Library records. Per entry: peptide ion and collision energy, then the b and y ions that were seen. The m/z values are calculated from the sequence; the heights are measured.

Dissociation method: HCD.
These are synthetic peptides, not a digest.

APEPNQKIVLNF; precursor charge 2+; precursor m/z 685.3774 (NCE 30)
(166.086, 0.200) "y(1)"
(169.097, 0.620) "b(2)"
(280.129, 1.000) "y(2)"
(298.140, 0.880) "b(3)"
(393.213, 0.240) "y(3)"
(439.740, 0.270) "b(8)(2+)"
(489.274, 0.200) "b(9)(2+)"
(492.282, 0.060) "y(4)"
(509.235, 0.080) "b(5)"
(536.811, 0.500) "y(9)(2+)"
(545.816, 0.130) "b(10)(2+)"
(602.838, 0.060) "b(11)(2+)"
(637.294, 0.190) "b(6)"
(649.859, 0.240) "y(11)(2+)"
(733.461, 0.060) "y(6)"
(765.389, 0.170) "b(7)"
(878.473, 0.290) "b(8)"
(977.541, 0.600) "b(9)"
(1072.615, 0.730) "y(9)"
(1090.625, 0.510) "b(10)"
(1201.658, 0.100) "y(10)"

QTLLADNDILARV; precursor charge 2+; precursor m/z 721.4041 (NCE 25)
(230.114, 0.318) "b(2)"
(274.187, 0.159) "y(2)"
(343.198, 0.250) "b(3)"
(345.224, 0.182) "y(3)"
(456.282, 0.159) "b(4)"
(458.309, 0.250) "y(4)"
(527.319, 0.045) "b(5)"
(550.309, 0.114) "y(10)(2+)"
(571.393, 0.114) "y(5)"
(606.851, 0.091) "y(11)(2+)"
(642.346, 0.023) "b(6)"
(662.865, 0.091) "b(12)(2+)"
(686.420, 0.091) "y(6)"
(800.462, 0.205) "y(7)"
(915.489, 0.591) "y(8)"
(986.527, 1.000) "y(9)"
(1099.611, 0.409) "y(10)"
(1212.695, 0.295) "y(11)"

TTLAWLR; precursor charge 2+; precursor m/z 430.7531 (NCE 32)
(175.119, 0.090) "y(1)"
(203.103, 0.230) "b(2)"
(288.203, 0.080) "y(2)"
(316.187, 0.020) "b(3)"
(474.282, 0.340) "y(3)"
(545.319, 0.880) "y(4)"
(658.404, 1.000) "y(5)"
(759.451, 0.120) "y(6)"

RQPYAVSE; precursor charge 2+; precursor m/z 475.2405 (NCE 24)
(148.060, 0.200) "y(1)"
(235.092, 0.780) "y(2)"
(273.145, 0.020) "b(4)(2+)"
(285.167, 0.040) "b(2)"
(308.664, 0.040) "b(5)(2+)"
(334.161, 0.040) "y(3)"
(358.198, 0.040) "b(6)(2+)"
(401.714, 0.090) "b(7)(2+)"
(545.283, 0.060) "b(4)"
(616.320, 0.290) "b(5)"
(665.314, 0.030) "y(6)"
(715.389, 1.000) "b(6)"
(802.421, 0.230) "b(7)"

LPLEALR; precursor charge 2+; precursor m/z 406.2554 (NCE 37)
(175.119, 0.280) "y(1)"
(211.144, 0.200) "b(2)"
(288.203, 0.040) "y(2)"
(349.713, 0.130) "y(6)(2+)"
(359.240, 0.300) "y(3)"
(488.283, 0.790) "y(4)"
(601.367, 1.000) "y(5)"
(698.420, 0.300) "y(6)"

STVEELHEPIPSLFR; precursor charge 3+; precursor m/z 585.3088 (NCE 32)
(175.119, 0.070) "y(1)"
(189.087, 0.260) "b(2)"
(288.155, 0.010) "b(3)"
(310.182, 0.310) "y(5)(2+)"
(322.187, 0.020) "y(2)"
(415.250, 0.010) "y(7)(2+)"
(417.198, 0.010) "b(4)"
(435.271, 0.070) "y(3)"
(463.217, 0.050) "b(8)(2+)"
(522.303, 0.160) "y(4)"
(548.301, 0.120) "y(9)(2+)"
(604.843, 0.050) "y(10)(2+)"
(619.356, 1.000) "y(5)"
(669.364, 0.030) "y(11)(2+)"
(732.440, 0.020) "y(6)"
(733.886, 0.150) "y(12)(2+)"
(783.420, 0.230) "y(13)(2+)"
(796.384, 0.030) "b(7)"
(829.493, 0.660) "y(7)"
(833.944, 0.030) "y(14)(2+)"
(925.426, 0.160) "b(8)"
(958.536, 0.190) "y(8)"
(1022.479, 0.040) "b(9)"
(1095.595, 0.070) "y(9)"
(1135.563, 0.040) "b(10)"

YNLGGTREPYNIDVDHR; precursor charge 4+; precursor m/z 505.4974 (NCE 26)
(156.593, 0.040) "y(2)(2+)"
(175.119, 0.050) "y(1)"
(214.106, 0.020) "y(3)(2+)"
(263.640, 0.120) "y(4)(2+)"
(278.114, 0.820) "b(2)"
(312.178, 0.520) "y(2)"
(321.154, 0.120) "y(5)(2+)"
(377.696, 0.140) "y(6)(2+)"
(391.198, 0.100) "b(3)"
(427.205, 0.220) "y(3)"
(434.717, 0.120) "y(7)(2+)"
(446.220, 0.020) "b(8)(2+)"
(494.746, 0.190) "b(9)(2+)"
(516.249, 0.010) "y(8)(2+)"
(524.590, 0.200) "y(13)(3+)"
(526.273, 0.360) "y(4)"
(543.597, 0.640) "y(14)(3+)"
(564.775, 0.060) "y(9)(2+)"
(576.278, 0.120) "b(10)(2+)"
(581.292, 0.860) "y(15)(3+)"
(619.306, 0.250) "y(16)(3+)"
(633.299, 0.160) "b(11)(2+)"
(641.300, 1.000) "y(5)"
(707.347, 0.020) "y(11)(2+)"
(747.355, 0.020) "b(13)(2+)"
(754.384, 0.190) "y(6)"
(786.382, 0.090) "y(13)(2+)"
(814.892, 0.730) "y(14)(2+)"
(868.427, 0.120) "y(7)"
(871.434, 0.020) "y(15)(2+)"
(891.432, 0.020) "b(8)"
(988.485, 0.170) "b(9)"

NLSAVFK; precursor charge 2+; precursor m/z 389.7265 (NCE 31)
(147.113, 0.370) "y(1)"
(228.134, 0.120) "b(2)"
(294.181, 1.000) "y(2)"
(393.250, 0.210) "y(3)"
(464.287, 0.190) "y(4)"
(551.319, 0.590) "y(5)"
(664.403, 0.070) "y(6)"

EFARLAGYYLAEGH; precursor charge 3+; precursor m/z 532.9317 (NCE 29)
(156.077, 0.400) "y(1)"
(207.093, 0.010) "y(4)(2+)"
(213.098, 0.430) "y(2)"
(263.635, 0.100) "y(5)(2+)"
(277.118, 0.020) "b(2)"
(342.141, 0.270) "y(3)"
(345.166, 0.080) "y(6)(2+)"
(413.178, 1.000) "y(4)"
(454.735, 0.030) "b(8)(2+)"
(504.257, 0.020) "b(4)"
(526.262, 0.710) "y(5)"
(536.267, 0.020) "b(9)(2+)"
(617.341, 0.010) "b(5)"
(625.320, 0.010) "y(11)(2+)"
(660.838, 0.180) "y(12)(2+)"
(688.378, 0.030) "b(6)"
(689.325, 0.290) "y(6)"
(734.373, 0.040) "y(13)(2+)"
(745.399, 0.200) "b(7)"
(852.389, 0.020) "y(7)"
(908.462, 0.330) "b(8)"
(1071.526, 0.160) "b(9)"

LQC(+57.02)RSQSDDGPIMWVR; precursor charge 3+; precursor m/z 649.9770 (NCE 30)
(175.119, 0.220) "y(1)"
(242.150, 0.340) "b(2)"
(274.187, 0.080) "y(2)"
(401.226, 0.390) "y(6)(2+)"
(429.736, 0.070) "y(7)(2+)"
(460.267, 0.420) "y(3)"
(488.219, 0.030) "b(8)(2+)"
(545.733, 0.040) "b(9)(2+)"
(558.282, 0.040) "b(4)"
(574.243, 0.040) "b(10)(2+)"
(591.307, 0.770) "y(4)"
(622.770, 0.070) "b(11)(2+)"
(645.314, 0.050) "b(5)"
(704.391, 0.260) "y(5)"
(773.372, 0.140) "b(6)"
(773.875, 0.030) "y(13)(2+)"
(801.444, 0.440) "y(6)"
(853.891, 1.000) "y(14)(2+)"
(858.465, 0.530) "y(7)"
(917.920, 0.370) "y(15)(2+)"
(973.492, 0.290) "y(8)"
(975.431, 0.110) "b(8)"
(1088.519, 0.080) "y(9)"
(1090.458, 0.170) "b(9)"
(1147.480, 0.310) "b(10)"
(1175.551, 0.110) "y(10)"

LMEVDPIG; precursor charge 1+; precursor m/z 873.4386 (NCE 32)
(189.123, 0.080) "y(2)"
(245.132, 0.520) "b(2)"
(286.176, 1.000) "y(3)"
(374.174, 0.630) "b(3)"
(401.203, 0.240) "y(4)"
(473.243, 0.070) "b(4)"
(588.270, 0.110) "b(5)"
(685.323, 0.030) "b(6)"
(798.407, 0.040) "b(7)"